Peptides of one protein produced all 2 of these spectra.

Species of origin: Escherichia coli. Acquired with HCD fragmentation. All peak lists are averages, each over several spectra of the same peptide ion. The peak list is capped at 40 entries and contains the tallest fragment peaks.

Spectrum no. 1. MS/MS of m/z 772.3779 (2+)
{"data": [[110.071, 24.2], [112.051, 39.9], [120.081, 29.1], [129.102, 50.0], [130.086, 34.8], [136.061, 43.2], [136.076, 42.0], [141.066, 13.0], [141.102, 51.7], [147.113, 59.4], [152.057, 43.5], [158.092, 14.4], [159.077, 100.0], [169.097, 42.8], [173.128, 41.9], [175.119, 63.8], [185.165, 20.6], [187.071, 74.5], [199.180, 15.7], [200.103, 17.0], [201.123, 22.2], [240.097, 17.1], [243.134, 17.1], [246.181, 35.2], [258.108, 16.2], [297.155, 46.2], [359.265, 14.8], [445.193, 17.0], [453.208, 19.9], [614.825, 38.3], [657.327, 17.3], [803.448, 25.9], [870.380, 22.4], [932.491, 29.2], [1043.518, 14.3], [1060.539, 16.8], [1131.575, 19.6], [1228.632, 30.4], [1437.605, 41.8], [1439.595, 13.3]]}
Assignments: 147.113: y1; 246.181: y2; 359.265: y3; 803.448: y7; 932.491: y8; 1060.539: y9; 1131.575: y10; 1228.632: y11; 614.825: y11²⁺; 187.071: b2; 129.102: y1-H2O; 130.086: y1-NH3; 1043.518: y9-NH3; 159.077: a2; 297.155: int. PAQ; 445.193: int. SDEL
Hits: {"DAEPAQESDELIVK": "near certain, 99%"}

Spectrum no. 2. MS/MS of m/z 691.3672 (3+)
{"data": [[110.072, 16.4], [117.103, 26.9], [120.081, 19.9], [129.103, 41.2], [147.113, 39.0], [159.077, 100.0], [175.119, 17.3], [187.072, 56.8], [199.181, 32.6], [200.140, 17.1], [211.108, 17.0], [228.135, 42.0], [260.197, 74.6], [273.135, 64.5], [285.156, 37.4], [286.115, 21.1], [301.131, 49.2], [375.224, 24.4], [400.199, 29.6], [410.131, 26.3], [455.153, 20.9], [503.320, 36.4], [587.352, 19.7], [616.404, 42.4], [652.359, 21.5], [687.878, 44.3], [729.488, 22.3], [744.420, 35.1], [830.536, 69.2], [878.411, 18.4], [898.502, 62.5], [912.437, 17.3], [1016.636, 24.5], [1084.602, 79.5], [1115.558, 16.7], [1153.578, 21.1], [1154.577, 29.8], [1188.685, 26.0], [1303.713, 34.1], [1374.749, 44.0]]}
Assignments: 147.113: y1; 260.197: y2; 375.224: y3; 503.320: y4; 616.404: y5; 729.488: y6; 830.536: y7; 1016.636: y9; 1188.685: y11; 1303.713: y12; 652.359: y12²⁺; 1374.749: y13; 687.878: y13²⁺; 744.420: y14²⁺; 187.072: b2; 129.103: y1-H2O; 455.153: b5-NH3; 159.077: a2; 200.140: int. NL-CO; 228.135: int. NL; 285.156: int. GNL; 286.115: int. NGN
Hits: {"DANGNLLADGDSVTIIKDLK": "near certain, 99%"}

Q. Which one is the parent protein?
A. Protein YjdM (yjdM, P0AFJ1).

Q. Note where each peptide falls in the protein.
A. DAEPAQESDELIVK (32-45), DANGNLLADGDSVTIIKDLK (46-65).

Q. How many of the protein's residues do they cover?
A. Out of 111 residues, 34; that is 31%.